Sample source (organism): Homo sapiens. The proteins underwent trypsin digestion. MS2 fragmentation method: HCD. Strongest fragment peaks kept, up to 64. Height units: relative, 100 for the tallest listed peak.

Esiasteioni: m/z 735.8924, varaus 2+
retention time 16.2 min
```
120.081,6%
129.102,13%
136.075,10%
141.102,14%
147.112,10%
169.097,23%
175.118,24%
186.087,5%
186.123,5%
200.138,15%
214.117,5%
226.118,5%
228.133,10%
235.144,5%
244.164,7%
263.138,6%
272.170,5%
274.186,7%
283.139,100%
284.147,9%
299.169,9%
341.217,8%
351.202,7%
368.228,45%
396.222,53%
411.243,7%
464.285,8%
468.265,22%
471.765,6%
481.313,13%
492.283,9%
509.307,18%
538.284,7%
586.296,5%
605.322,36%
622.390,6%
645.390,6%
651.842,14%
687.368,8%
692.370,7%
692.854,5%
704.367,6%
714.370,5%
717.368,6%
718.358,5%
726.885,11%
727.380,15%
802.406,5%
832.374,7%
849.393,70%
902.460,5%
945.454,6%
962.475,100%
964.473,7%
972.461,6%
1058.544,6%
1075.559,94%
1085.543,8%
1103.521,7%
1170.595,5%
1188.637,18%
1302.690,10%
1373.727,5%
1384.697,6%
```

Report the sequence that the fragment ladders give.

Precursor m/z 735.8924 at 2+ works out to 1469.770 Da neutral mass.

y series (read from the C-terminus; start 19.018, water plus a proton):
y1 175.118: +156.100 = R
y2 274.186: +99.068 = V
y3 411.243: +137.057 = H
y4 468.265: +57.022 = G
y5 605.322: +137.057 = H
y7 849.393: +244.071 = a gap that may be D + E, or M(+15.99) + P (this step gives no order)
y8 962.475: +113.082 = L/I
y9 1075.559: +113.084 = L/I
y10 1188.637: +113.078 = L/I
y11 1302.690: +114.053 = N
y12 1373.727: +71.037 = A
From the final y ion to the whole peptide (MH+): 97.05 = P

b-ion series, N-terminus onward, starting at 1.007 (a proton):
b2 169.097: +168.090 = a gap that may be A + P (this step gives no order)
b3 283.139: +114.042 = N
b4 396.222: +113.083 = L/I
b5 509.307: +113.085 = L/I
b6 622.390: +113.083 = L/I

What the steps support is PANLLL<244.071>HGHVR; they leave the rest open. Any L could be I.

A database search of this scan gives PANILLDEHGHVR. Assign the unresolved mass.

244.071 = DE (calculated 244.070)
Total: 1469.774 Da calculated, 1469.770 Da from the precursor.

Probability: 99%
Matched peaks: 141.102 a2+, 169.097 b2+, 175.118 y1+, 186.087 AN internal, 200.138 NI-CO internal, 228.133 NI internal, 274.186 y2+, 283.139 b3+, 299.169 ANI internal, 341.217 NIL internal, 368.228 a4+, 396.222 b4+, 411.243 y3+, 468.265 y4+, 481.313 a5+, 492.283 b5-NH3+, 509.307 b5+, 538.284 y9++, 605.322 y5+, 622.390 b6+, 651.842 y11++, 687.368 y12++, 726.885 precursor-H2O++, 727.380 precursor-NH3++, 832.374 y7-NH3+, 849.393 y7+, 945.454 y8-NH3+, 962.475 y8+, 1075.559 y9+, 1188.637 y10+, 1302.690 y11+, 1373.727 y12+